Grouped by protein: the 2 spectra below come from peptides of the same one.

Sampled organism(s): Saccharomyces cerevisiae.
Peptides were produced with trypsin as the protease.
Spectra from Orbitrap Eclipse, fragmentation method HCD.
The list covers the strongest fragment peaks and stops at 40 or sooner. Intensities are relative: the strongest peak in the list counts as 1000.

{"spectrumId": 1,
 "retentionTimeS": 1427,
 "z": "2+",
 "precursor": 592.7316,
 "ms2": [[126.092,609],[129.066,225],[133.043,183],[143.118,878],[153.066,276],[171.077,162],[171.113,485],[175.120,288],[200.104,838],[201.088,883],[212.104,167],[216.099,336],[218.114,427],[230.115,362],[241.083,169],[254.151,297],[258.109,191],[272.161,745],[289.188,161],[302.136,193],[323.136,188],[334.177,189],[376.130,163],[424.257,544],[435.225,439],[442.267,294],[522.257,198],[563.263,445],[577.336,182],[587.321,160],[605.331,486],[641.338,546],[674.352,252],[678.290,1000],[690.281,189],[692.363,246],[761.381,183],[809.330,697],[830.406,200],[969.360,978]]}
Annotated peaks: 175.120 = y1; 563.263 = y4; 678.290 = y5; 809.330 = y6; 969.360 = y7; 216.099 = b2; 376.130 = b3; 133.043 = C(cam) immonium
Proposed sequence: TNC(+57.02)MDC(+57.02)LDR
Match confidence: 0.99
Could also be: none

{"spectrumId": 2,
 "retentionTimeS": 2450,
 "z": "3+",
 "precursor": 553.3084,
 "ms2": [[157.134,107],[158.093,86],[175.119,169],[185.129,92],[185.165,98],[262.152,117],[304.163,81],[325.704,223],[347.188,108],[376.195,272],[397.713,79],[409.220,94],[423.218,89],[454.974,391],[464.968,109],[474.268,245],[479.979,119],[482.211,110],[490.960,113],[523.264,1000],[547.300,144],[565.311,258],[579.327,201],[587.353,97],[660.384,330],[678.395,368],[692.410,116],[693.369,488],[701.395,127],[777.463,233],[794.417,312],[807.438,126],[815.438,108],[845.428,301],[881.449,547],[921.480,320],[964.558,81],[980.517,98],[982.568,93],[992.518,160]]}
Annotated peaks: 175.119 = y1; 262.152 = y2; 376.195 = y3; 523.264 = y4; 693.369 = y5; 347.188 = y5²⁺; 794.417 = y6; 397.713 = y6²⁺; 881.449 = y7; 980.517 = y8; 547.300 = y9²⁺; 565.311 = b5; 678.395 = b6; 777.463 = b7; 158.093 = y1-NH3; 660.384 = b6-H2O; 474.268 = b9-H2O²⁺; 185.165 = a2
Proposed sequence: VLQHSIVSTK(+42.01)FNSR
Match confidence: 0.99
Could also be: none

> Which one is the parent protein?
Phosphatidylinositol-3-phosphatase SAC1 (SAC1, P32368).

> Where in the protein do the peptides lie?
VLQHSIVSTKFNSR (90-103), TNCMDCLDR (390-398).

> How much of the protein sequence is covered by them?
The peptides include 23 of the 623 residues of the protein (4%).